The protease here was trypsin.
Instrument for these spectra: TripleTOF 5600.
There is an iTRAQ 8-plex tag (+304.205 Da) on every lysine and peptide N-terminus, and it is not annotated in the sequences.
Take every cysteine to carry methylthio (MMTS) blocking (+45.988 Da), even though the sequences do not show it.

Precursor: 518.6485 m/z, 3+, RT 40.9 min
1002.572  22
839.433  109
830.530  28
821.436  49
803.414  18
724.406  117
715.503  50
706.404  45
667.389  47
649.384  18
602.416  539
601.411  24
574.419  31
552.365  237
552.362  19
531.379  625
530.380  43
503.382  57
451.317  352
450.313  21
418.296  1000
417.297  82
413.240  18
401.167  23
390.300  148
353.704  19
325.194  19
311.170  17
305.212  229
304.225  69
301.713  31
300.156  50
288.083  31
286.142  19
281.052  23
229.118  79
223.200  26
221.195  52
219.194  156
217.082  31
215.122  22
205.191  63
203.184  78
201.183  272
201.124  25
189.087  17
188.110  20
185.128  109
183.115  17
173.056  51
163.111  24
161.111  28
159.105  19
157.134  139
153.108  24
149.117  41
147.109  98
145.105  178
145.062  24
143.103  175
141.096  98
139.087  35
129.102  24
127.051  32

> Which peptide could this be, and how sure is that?
IIALDGDTK
Reliability: almost certain, 99%
Close rivals: none

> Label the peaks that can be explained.
145.062: internal-DG-28, 157.134: internal-IA-28, 173.056: internal-DG, 185.128: internal-IA, 189.087: internal-DT-28, 201.124: internal-LD-28, 217.082: internal-DT, 229.118: internal-LD, 288.083: internal-DGD, 300.156: internal-ALD, 305.212: intact tag, 325.194: y3-18^2, 353.704: y4-18^2, 390.300: a1, 401.167: internal-LDGD, 413.240: internal-IALD, 418.296: b1, 451.317: y1, 503.382: a2, 531.379: b2, 552.365: y2, 574.419: a3, 602.416: b3, 649.384: y3-18, 667.389: y3, 706.404: y4-18, 715.503: b4, 724.406: y4, 821.436: y5-18, 830.530: b5, 839.433: y5, 1002.572: b7

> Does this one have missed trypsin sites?
No site was missed.

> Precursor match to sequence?
Theory gives m/z 518.6501; the error is then -3.2 ppm.

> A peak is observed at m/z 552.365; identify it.
m/z 552.365 corresponds to y2, i.e. the last 2 residues (TK), charge 1+.